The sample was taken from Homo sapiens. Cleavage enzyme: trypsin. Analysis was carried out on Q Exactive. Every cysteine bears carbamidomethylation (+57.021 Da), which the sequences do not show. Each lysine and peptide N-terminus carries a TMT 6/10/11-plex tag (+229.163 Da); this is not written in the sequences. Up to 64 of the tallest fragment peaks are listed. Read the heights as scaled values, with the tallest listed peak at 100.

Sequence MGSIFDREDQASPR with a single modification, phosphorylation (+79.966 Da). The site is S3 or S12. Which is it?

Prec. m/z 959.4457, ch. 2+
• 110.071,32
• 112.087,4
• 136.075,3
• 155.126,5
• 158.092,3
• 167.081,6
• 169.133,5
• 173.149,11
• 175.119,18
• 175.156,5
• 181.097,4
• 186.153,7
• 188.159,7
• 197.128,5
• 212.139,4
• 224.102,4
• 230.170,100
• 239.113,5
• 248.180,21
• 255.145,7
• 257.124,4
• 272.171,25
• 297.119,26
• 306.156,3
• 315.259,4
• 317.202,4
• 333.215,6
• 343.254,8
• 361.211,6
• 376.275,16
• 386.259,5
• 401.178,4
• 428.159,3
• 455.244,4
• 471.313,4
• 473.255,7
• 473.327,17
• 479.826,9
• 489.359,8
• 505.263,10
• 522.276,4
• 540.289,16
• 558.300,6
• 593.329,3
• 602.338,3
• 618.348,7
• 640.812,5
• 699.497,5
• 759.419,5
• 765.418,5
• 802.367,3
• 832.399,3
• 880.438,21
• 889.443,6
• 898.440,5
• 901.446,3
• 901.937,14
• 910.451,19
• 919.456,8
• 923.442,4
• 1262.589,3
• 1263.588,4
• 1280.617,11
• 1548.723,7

The site is S12: MGSIFDREDQAS[+79.9663]PR. Placement on S12 fits b3 at 505.263, b6 at 880.438 and b9 at 1280.617; placement on S3 does not.

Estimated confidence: 90%
Peak annotations:
mz,ion
112.09,imm(R-NH3)
158.09,y1-NH3
175.12,y1
230.17,cleaved tag
255.15,y2-NH3
272.17,y2
333.22,a1
361.21,b1
401.18,int DRE
505.26,b3
540.29,y5-H3PO4
618.35,b4
640.81,b9(2+)
765.42,b5
880.44,b6
910.45,p-H3PO4(2+)
1263.59,b9-NH3
1280.62,b9
1548.72,b12-H3PO4